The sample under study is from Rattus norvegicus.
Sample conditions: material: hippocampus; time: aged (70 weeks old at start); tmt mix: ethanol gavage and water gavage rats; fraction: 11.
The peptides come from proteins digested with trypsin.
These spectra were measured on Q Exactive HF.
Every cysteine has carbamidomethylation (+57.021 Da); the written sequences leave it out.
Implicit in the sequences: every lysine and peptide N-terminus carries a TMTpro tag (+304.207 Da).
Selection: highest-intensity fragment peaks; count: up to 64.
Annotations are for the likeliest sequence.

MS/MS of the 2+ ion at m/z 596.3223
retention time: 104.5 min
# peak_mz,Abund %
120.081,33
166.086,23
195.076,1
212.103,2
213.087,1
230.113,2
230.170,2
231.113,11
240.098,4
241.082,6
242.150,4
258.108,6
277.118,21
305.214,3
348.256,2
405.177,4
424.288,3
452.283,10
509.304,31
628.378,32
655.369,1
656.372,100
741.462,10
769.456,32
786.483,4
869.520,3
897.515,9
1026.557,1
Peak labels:
y1 166.086
b1 452.283
b2 509.304
b3 656.372
b4 769.456
b5 897.515
b6 1026.557
y2-H2O 277.118
y3-H2O 405.177
a1 424.288
a3 628.378
a4 741.462
a5 869.520
int(QE-CO) 230.113
int(QE-H2O) 240.098
int(LQ) 242.150
int(QE) 258.108
immonium F 120.081
intact tag 305.214
First choice: FGFLQEF
Conf.: 0.99
Close rivals: none
Modified residues: only the fixed ones
Chemical formula: C53[13C]7H83N9[15N]2O14
Calculated monoisotopic mass: 1190.6297 Da
Error: +0.3 ppm
Intensity explained: 92%
Backbone bonds with an ion: 6 of 6
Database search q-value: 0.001
Organism: Rattus norvegicus